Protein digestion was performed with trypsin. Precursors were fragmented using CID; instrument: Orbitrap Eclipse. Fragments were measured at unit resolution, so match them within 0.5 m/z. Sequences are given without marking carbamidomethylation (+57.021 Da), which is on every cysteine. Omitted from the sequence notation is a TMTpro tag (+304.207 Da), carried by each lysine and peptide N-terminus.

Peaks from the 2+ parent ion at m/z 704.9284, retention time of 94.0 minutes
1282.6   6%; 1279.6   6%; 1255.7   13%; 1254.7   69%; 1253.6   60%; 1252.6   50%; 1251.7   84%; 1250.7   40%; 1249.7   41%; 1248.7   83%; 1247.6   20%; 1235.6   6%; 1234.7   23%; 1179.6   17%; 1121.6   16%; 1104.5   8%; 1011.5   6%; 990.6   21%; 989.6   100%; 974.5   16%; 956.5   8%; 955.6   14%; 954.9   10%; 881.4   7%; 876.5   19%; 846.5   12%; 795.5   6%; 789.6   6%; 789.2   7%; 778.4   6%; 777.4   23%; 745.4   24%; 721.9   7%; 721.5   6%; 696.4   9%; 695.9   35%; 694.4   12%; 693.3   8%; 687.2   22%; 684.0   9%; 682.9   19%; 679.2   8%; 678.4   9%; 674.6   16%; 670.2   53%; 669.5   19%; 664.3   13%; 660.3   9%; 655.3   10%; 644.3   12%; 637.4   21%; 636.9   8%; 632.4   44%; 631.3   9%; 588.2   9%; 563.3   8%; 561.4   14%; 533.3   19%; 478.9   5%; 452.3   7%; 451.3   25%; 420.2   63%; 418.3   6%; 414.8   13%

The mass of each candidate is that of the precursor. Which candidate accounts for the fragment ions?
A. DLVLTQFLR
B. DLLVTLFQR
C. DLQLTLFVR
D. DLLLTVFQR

A, DLVLTQFLR.

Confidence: near certain, 99%
Peak labels: y3-NH3 418.3, b1 420.2, b2 533.3, y4 563.3, b3 632.4, y5 664.3, parent-H2O++ 695.9, b4 745.4, y6 777.4, y6 isotope 778.4, b5 846.5, y7 876.5, b6 974.5, y8 989.6, y8 isotope 990.6, b7-NH3 1104.5, b7 1121.6, b8 1234.7, b8 isotope 1235.6